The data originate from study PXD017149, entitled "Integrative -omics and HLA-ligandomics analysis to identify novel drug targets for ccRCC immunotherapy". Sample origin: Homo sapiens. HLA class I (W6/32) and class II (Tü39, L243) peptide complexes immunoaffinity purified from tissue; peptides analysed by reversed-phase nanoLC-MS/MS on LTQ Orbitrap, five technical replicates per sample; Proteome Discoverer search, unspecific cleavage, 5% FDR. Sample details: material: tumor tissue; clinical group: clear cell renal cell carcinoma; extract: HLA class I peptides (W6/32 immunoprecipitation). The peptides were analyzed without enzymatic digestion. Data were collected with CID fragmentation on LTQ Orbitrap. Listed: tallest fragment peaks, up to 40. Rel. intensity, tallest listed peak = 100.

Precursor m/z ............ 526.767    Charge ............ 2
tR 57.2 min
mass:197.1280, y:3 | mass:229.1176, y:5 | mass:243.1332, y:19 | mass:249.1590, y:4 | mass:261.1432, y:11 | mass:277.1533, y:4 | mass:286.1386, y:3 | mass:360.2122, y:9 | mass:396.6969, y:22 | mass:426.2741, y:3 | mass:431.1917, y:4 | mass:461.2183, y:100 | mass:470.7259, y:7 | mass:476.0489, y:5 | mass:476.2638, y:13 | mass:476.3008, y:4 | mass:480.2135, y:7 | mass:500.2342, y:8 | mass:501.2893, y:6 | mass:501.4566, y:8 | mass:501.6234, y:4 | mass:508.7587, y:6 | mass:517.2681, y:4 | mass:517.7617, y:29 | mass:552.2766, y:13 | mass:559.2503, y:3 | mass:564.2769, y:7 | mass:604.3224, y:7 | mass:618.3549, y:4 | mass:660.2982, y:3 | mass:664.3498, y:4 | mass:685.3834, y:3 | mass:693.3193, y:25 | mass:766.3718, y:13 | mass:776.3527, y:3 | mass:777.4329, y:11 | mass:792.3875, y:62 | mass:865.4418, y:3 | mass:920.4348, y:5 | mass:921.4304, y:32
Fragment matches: [(461.2183, "b8++"), (792.3875, "b7"), (921.4304, "b8"), (517.7617, "precursor-H2O++"), (693.3193, "b6"), (396.6969, "b7++"), (243.1332, "y2-H2O"), (261.1432, "y2"), (360.2122, "y3"), (564.2769, "b5"), (229.1176, "int(VE)"), (197.1280, "int(PV)")]
Best hit: HETPVEVEL (99%)
Chemical formula: C46H73N11O17
Theoretical neutral mass: 1051.5186 Da
Share of listed intensity explained: 66%
Backbone bonds with an ion: 4 of 8
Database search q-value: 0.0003
Species: Homo sapiens
Neutral mass: 1051.519 Da
Order taken from the database: H1-V5